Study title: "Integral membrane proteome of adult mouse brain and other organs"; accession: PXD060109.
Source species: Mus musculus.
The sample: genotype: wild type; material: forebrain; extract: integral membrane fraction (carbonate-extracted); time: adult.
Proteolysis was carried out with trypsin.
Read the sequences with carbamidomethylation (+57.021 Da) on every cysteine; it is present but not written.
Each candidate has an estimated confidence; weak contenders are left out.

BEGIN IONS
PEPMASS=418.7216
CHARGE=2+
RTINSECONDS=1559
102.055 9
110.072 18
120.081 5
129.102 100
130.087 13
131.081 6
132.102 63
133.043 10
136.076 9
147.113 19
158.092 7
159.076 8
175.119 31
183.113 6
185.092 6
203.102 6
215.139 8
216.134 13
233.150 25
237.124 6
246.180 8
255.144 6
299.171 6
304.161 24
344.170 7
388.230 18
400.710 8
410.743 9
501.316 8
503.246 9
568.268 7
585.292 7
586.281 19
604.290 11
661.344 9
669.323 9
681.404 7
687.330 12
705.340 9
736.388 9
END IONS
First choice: SKGTETTL
P(correct): 98%
Not ruled out: none
Share of listed intensity explained: 33%
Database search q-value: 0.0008
Protein's organism: Mus musculus
Neutral mass: 835.429 Da
Stretches of unproven order: S1-K2, G3-E5
Assigned peaks: 132.102 y1; 233.150 y2; 586.281 b6-H2O; 216.134 b2; 687.330 b7-H2O; 604.290 b6; 503.246 b5; 102.055 immonium E; 705.340 b7; 215.139 y2-H2O; 344.170 b7-H2O(2+); 255.144 b3-H2O